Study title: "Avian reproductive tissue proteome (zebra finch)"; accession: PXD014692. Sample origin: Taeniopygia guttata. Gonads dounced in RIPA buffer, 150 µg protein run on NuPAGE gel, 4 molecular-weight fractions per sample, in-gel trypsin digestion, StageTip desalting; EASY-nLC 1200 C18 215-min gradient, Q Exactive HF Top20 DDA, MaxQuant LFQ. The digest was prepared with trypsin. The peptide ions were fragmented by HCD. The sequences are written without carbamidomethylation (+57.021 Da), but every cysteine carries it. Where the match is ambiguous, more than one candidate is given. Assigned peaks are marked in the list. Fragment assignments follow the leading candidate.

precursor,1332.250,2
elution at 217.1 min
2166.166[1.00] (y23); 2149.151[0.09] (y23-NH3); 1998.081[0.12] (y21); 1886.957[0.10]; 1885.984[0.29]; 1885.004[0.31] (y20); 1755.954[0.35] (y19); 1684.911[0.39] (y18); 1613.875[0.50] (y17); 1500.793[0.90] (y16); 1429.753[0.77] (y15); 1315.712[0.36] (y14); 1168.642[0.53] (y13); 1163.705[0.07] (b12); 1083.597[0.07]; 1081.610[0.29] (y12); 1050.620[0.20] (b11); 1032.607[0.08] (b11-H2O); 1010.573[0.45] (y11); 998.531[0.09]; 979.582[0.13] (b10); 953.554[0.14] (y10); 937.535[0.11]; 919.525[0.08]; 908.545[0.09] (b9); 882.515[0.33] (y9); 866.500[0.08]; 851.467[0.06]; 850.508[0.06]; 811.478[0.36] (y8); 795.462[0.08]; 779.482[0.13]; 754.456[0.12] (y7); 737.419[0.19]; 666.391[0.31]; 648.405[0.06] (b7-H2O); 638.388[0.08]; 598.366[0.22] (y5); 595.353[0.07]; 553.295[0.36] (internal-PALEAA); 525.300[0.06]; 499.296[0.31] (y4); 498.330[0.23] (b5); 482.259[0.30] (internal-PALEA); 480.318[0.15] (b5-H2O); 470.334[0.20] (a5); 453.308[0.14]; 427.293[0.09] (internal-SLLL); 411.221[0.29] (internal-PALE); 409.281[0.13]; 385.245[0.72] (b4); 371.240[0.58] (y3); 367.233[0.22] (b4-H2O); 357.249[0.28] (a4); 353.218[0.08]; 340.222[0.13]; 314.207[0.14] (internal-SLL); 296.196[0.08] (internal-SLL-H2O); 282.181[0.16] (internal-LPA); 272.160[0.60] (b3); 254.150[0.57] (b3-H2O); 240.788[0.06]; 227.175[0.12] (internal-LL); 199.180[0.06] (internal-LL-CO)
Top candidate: ASLLLPALEAALANFSAGAAGGVVQPVR
Posterior probability: 0.99
PTMs: none; Monoisotopic mass: 2662.4806 Da; Bonds covered: 21 of 27; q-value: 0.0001; Precursor neutral mass: 2662.485 Da; Residues the ladder does not order: A1-L3, P6-A7, G22-V23, P26-R28